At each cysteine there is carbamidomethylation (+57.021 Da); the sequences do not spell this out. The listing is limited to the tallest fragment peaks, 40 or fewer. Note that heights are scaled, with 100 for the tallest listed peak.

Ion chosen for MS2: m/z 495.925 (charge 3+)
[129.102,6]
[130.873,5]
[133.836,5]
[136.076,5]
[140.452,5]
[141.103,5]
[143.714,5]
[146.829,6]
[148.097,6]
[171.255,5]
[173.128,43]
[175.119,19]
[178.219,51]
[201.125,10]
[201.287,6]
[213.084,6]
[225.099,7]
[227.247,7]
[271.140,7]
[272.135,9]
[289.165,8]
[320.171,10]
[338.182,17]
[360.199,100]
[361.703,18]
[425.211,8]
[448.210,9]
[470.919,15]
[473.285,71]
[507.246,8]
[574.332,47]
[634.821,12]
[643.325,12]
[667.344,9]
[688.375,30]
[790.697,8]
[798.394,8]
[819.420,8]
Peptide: SIHSK[+114.0429]MNTLANR 0.99
Elemental formula: C60H104N22O20S
Calculated mass: 1484.7518 Da
Explained intensity: 72%
Species: Homo sapiens
Order not fixed by the main ion series: S1-I2
Ion assignments: 175.119 [y_1+], 289.165 [y_2+], 360.199 [y_3+], 473.285 [y_4+], 574.332 [y_5+], 688.375 [y_6+], 819.420 [y_7+], 643.325 [y_10++], 201.125 [b_2+], 338.182 [b_3+], 425.211 [b_4+], 667.344 [b_5+], 798.394 [b_6+], 507.246 [b_8++], 272.135 [y_2-NH3+], 634.821 [y_10-NH3++], 320.171 [b_3-H2O+], 448.210 [b_7-NH3++], 173.128 [a_2+], 225.099 [HS internal]

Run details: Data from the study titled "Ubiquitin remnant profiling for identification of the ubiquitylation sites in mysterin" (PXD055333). organism=Homo sapiens. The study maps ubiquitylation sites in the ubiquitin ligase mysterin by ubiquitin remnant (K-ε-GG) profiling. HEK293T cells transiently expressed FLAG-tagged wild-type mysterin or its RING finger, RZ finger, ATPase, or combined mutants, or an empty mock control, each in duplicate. The sample: strain: HEK293T; material: cells; extract: K-ε-GG ubiquitin remnant peptide enrichment. The peptides result from digestion with trypsin. Peptides were fragmented with HCD and the spectra were recorded on Orbitrap Fusion Lumos.